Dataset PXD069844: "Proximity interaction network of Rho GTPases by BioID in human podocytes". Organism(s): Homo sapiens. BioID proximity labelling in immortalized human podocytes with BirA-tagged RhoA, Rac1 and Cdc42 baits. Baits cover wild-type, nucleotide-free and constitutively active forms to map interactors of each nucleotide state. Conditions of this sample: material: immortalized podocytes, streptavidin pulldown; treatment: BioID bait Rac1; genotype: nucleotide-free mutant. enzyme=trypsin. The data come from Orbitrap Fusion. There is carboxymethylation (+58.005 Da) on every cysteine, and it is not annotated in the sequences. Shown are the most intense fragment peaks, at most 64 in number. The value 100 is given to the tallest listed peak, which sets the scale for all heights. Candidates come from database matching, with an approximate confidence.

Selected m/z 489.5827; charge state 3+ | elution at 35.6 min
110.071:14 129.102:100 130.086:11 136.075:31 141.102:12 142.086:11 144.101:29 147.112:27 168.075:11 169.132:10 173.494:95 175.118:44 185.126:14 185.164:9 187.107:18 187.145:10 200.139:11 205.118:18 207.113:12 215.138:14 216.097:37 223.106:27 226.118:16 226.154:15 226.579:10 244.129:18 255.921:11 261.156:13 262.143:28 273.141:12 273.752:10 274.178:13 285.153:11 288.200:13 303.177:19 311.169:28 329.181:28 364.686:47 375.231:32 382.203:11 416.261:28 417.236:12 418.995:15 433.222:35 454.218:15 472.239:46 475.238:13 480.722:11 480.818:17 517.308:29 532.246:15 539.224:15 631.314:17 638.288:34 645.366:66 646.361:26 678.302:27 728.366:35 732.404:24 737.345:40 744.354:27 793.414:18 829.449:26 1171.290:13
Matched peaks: 110.071 (immonium H) | 129.102 (a2) | 175.118 (y1) | 216.097 (int. SGA) | 226.118 (b3-H2O) | 244.129 (b3) | 303.177 (y2) | 416.261 (y3) | 517.308 (y4) | 638.288 (b6) | 645.366 (y6) | 732.404 (y7) | 829.449 (y8)
Top candidate: VGSHEQPSGATLQR
Confidence: 0.99
Explained intensity: 30%
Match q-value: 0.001
Taxon: Homo sapiens
Measured neutral mass: 1465.726 Da
Order not shown by the fragments: V1-S3, H4-Q6, G9-A10